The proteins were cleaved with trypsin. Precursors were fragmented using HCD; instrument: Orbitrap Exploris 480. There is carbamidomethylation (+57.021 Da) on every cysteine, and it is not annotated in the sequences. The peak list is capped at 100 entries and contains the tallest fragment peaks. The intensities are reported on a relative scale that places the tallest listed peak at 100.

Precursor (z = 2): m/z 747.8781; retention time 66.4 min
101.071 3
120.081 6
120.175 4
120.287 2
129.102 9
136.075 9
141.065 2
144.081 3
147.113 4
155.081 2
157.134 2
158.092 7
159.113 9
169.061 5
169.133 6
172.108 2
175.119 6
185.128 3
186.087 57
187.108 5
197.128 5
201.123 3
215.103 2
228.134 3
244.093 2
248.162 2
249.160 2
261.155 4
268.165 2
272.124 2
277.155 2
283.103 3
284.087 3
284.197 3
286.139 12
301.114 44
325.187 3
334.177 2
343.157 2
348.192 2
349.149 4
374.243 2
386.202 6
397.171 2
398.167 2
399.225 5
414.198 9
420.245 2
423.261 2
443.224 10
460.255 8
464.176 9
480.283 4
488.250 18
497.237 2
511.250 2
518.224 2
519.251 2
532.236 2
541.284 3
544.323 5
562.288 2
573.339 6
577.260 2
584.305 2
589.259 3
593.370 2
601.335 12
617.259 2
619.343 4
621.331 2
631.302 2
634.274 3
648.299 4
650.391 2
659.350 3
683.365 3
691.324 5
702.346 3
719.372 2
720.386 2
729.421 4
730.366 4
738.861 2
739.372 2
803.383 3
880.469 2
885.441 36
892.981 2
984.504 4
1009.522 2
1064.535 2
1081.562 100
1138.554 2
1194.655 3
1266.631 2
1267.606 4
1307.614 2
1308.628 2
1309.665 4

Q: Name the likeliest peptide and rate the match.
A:
1. NADIPVPEDLQQR [high]

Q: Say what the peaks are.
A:
101.071 immonium Q
158.092 a2
169.061 b2-17
169.133 int. PV-28
175.119 y1
186.087 b2
197.128 int. PV
283.103 b3-18
284.087 b3-17
301.114 b3
386.202 a4
397.171 b4-17
414.198 b4
443.224 y7^2
511.250 b5
541.284 y9^2
544.323 y4
659.350 y5
739.372 p-17^2
885.441 y7
984.504 y8
1081.562 y9
1194.655 y10
1309.665 y11

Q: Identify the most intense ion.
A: m/z 1081.562 is labelled y9, which refers to the last 9 residues (PVPEDLQQR), charge 1+.

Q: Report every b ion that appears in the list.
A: b2, b3, b4 and b5.